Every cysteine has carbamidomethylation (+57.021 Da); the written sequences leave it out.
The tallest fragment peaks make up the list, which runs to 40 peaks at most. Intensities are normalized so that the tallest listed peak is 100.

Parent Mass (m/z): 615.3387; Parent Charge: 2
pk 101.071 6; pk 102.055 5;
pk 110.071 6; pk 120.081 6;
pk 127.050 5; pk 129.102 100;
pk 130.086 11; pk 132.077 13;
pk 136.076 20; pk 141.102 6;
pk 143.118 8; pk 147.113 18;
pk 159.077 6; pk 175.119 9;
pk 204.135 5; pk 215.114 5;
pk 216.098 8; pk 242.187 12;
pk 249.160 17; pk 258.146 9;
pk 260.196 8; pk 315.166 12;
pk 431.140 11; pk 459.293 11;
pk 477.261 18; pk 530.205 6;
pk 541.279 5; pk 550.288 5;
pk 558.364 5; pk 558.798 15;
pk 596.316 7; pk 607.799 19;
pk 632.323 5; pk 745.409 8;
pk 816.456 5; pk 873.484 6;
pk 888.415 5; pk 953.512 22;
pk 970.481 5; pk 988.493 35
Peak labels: 147.113 y1, 988.493 y8, 558.798 y9(2+), 242.187 b2, 129.102 y1-H2O, 130.086 y1-NH3, 258.146 y2-H2O, 970.481 y8-H2O, 550.288 y9-NH3(2+), 101.071 imm(Q), 102.055 imm(E)
Best match: LKELQNEVEK
Est. probability: 80%
Other candidates: none

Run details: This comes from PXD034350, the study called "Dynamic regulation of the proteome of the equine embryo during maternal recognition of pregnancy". Origin (species): Equus caballus. Recorded for this sample: material: embryo (conceptus). Proteolysis: trypsin. Spectra were recorded on Q Exactive HF using HCD fragmentation.